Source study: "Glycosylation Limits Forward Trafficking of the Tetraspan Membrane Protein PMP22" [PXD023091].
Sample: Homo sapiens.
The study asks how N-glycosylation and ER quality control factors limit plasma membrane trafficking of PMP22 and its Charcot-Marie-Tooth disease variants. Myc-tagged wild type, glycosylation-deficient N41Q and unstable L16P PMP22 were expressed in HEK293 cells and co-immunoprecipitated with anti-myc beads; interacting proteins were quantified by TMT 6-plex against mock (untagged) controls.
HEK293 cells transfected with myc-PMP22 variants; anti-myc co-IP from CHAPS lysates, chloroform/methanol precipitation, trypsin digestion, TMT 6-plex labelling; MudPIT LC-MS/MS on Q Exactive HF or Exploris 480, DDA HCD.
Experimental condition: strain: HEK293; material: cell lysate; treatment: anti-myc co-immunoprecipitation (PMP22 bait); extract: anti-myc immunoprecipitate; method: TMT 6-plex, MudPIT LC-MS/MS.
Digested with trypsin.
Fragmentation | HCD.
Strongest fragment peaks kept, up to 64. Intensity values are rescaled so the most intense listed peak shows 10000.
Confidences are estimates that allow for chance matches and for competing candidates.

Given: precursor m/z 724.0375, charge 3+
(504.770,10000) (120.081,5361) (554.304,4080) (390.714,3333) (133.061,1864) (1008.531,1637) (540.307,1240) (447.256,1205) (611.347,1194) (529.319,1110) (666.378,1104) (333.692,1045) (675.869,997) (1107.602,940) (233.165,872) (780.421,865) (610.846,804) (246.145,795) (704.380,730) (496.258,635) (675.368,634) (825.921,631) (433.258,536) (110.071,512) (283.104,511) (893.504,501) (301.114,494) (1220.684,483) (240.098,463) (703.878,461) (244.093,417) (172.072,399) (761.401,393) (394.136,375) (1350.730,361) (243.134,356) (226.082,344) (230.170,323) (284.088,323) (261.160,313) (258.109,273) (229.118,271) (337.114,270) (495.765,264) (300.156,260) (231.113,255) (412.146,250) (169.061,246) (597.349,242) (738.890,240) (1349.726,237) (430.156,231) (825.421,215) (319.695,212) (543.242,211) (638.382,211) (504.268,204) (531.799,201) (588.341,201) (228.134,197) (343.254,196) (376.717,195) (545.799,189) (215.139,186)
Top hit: (+229.16)-LGEHNIDVLEGNEQFIN
Confidence: 99%
Molecular formula: C92[13C]4H149N24[15N]O32
Calculated monoisotopic mass: 2169.0905 Da
Precursor mass error: +0.1 ppm
Species: Sus scrofa
Precursor neutral mass: 2169.091 Da
Peptide ends: one end was not made by the enzyme
Labelled peaks:
* 110.07 = Imm-H
* 120.08 = Imm-F
* 133.06 = y1
* 172.07 = internal GN
* 215.14 = internal LE-28
* 226.08 = internal NE-18
* 228.13 = y2-18
* 229.12 = y2-17
* 230.17 = tag ion
* 233.17 = internal FI-28
* 240.10 = internal EQ-18
* 243.13 = internal LE
* 244.09 = internal NE
* 246.15 = y2
* 258.11 = internal EQ
* 261.16 = internal FI
* 283.10 = internal EGN-18
* 300.16 = internal LEG
* 301.11 = internal EGN
* 333.69 = b4^2
* 343.25 = b1
* 390.71 = b5^2
* 430.16 = internal EGNE
* 447.26 = b6^2
* 495.77 = b7-18^2
* 496.26 = b7-17^2
* 504.77 = b7^2
* 529.32 = b3
* 554.30 = b8^2
* 610.85 = b9^2
* 611.35 = b9^2 isotope
* 638.38 = a4
* 666.38 = b4
* 675.37 = b10^2
* 675.87 = b10^2 isotope
* 703.88 = b11^2
* 704.38 = b11^2 isotope
* 780.42 = b5
* 825.42 = b13^2
* 893.50 = b6
* 1008.53 = b7
* 1107.60 = b8
* 1220.68 = b9
* 1349.73 = b10
* 1350.73 = b10 isotope